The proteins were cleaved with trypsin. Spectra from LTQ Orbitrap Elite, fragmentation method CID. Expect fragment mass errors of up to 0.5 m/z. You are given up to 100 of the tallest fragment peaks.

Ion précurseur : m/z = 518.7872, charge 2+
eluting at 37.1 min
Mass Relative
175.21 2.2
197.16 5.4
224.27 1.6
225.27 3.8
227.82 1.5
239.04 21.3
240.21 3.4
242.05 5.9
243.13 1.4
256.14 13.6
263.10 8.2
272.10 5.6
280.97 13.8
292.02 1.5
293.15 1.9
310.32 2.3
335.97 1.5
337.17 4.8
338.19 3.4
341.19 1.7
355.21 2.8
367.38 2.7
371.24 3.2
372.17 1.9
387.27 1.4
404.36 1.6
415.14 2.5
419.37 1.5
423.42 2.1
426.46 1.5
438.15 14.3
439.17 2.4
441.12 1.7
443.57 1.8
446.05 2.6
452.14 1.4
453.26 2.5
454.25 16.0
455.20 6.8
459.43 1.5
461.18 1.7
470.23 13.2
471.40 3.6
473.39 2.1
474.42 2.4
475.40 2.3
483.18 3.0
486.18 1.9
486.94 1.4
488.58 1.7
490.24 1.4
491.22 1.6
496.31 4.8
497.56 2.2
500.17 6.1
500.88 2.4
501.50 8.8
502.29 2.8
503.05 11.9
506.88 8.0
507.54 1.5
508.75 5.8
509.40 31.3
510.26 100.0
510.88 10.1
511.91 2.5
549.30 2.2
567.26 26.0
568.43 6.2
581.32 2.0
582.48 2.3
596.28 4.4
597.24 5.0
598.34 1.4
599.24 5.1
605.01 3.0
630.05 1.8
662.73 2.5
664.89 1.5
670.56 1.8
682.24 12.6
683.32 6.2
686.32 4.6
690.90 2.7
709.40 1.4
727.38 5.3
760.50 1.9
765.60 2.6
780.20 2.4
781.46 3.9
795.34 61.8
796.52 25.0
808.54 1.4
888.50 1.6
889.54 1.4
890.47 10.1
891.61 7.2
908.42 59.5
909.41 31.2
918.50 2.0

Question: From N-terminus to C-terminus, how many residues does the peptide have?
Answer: A total of 9 residues.

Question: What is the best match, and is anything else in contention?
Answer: KLLDEAGYK (prob. 99%)

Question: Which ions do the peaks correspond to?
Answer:
242.05  b2
337.17  b3-H2O
355.21  b3
438.15  y4
439.17  y4 isotope
453.26  b4-NH3
470.23  b4
471.40  b4 isotope
509.40  precursor-H2O++
549.30  y5-H2O
567.26  y5
568.43  y5 isotope
599.24  b5
682.24  y6
683.32  y6 isotope
727.38  b7
795.34  y7
796.52  y7 isotope
890.47  b8
891.61  b8 isotope
908.42  y8
909.41  y8 isotope

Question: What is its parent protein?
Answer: Peptide/nickel transport system substrate-binding protein (HNR31_003217, A0A7W0C114), residues 405 to 413.

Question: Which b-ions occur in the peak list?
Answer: b2, b3, b4, b5, b7 and b8.